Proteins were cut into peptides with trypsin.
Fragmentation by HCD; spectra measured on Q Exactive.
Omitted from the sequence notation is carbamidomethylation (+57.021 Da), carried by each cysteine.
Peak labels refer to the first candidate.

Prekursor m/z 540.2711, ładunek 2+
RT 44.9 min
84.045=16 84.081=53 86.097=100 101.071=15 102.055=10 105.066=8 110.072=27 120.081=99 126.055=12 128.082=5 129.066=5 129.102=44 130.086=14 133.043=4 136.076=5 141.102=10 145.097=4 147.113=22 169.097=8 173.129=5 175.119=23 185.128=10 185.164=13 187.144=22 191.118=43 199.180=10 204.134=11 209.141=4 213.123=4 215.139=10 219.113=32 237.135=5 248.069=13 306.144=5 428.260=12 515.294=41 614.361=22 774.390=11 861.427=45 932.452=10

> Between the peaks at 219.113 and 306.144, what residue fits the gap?
The separation is 87.031, consistent with serine (S) at residue mass 87.032.

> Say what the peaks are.
120.081 -> immonium F, 133.043 -> immonium C(cam), 175.119 -> y(1), 191.118 -> a(2), 219.113 -> b(2), 248.069 -> int. SC, 306.144 -> b(3), 428.260 -> y(4), 515.294 -> y(5), 614.361 -> y(6), 774.390 -> y(7), 861.427 -> y(8), 932.452 -> y(9)

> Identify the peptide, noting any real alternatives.
FASCVSGPVR - 0.99

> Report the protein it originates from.
Ketimine reductase mu-crystallin (CRYM, A0A674GBK0), residues 180 to 189.